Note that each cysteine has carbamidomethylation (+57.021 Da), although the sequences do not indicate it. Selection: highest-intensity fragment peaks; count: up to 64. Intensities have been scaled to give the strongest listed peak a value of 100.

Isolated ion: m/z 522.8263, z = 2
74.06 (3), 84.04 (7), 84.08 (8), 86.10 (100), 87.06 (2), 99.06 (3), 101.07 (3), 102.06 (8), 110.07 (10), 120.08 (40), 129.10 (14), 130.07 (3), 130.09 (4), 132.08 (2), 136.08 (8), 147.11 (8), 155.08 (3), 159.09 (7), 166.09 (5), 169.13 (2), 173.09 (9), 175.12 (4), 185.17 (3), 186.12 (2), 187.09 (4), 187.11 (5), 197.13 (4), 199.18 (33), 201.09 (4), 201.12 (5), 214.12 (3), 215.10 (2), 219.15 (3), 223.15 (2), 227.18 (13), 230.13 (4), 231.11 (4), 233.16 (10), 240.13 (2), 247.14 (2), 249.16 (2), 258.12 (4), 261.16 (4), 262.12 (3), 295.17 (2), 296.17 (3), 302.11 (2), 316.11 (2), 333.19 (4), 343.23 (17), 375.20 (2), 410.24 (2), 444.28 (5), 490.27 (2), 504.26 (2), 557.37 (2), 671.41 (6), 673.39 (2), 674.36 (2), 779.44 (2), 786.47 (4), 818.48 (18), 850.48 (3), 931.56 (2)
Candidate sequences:
* ILFNLTPVK (0.99)
Modified residues: none
Mass error: +0.1 ppm
Share of listed intensity explained: 66%
Cleavages seen: 7 of 8
Protein: Uncharacterized protein (NEMVEDRAFT_v1g211304, A7SF37)
Taxon: Nematostella vectensis
Observed mass: 1043.638 Da
Order not fixed by the main ion series: P7-V8
Interpreted peaks: 86.10 imm L/I | 120.08 imm F | 199.18 a2 | 818.48 y7 | 343.23 y3 | 129.10 y1-18 | 227.18 b2 | 233.16 internal LF-28 | 147.11 y1 | 84.08 imm K-17 | 671.41 y6 | 444.28 y4 | 130.09 y1-17 | 197.13 internal PV | 261.16 internal LF | 262.12 internal FN | 74.06 imm T | 375.20 internal LFN | 87.06 imm N | 557.37 y5 | 931.56 y8 | 169.13 internal PV-28

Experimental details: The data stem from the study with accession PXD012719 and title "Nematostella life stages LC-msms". The sample was sourced from Nematostella vectensis. The peptides result from digestion with trypsin. Instrument | Q Exactive. The peak lists were processed by MaxQuant, which moves fragments of known charge to their 1+ m/z.